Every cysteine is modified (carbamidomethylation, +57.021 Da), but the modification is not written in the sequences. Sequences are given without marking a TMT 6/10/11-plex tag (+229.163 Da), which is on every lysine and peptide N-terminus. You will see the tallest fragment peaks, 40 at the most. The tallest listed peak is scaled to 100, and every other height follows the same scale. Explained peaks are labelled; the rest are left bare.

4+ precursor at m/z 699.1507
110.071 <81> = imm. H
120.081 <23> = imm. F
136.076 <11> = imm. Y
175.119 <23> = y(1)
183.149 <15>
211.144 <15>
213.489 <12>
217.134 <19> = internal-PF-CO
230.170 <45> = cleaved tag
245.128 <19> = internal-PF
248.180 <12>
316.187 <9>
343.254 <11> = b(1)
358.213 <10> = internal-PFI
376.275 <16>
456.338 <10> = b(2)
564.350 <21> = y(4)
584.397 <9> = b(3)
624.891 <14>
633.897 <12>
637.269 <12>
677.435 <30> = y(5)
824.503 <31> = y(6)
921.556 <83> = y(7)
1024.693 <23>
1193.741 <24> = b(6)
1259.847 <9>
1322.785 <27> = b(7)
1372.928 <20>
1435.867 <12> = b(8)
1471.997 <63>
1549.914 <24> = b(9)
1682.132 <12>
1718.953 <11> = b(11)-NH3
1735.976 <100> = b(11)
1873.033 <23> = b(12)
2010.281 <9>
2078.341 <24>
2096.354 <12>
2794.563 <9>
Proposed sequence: ILQHKDELNADHPFIYIIR
Match confidence: very strong
Modified residues: only the fixed ones; Monoisotopic mass: 2792.5743 Da; Mass error: -0.2 ppm; Organism: Homo sapiens

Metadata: The sample was sourced from Homo sapiens. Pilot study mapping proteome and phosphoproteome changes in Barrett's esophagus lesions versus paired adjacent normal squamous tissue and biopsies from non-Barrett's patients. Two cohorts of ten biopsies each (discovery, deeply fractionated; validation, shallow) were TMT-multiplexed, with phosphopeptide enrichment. Conditions of this sample: material: esophageal biopsy; multiplexed: Barrett's esophagus, paired adjacent normal and non-Barrett's control biopsies. The protease used was trypsin. The spectra were recorded on Q Exactive HF-X. Fragment peaks have been charge-reduced to 1+ wherever their charge could be determined.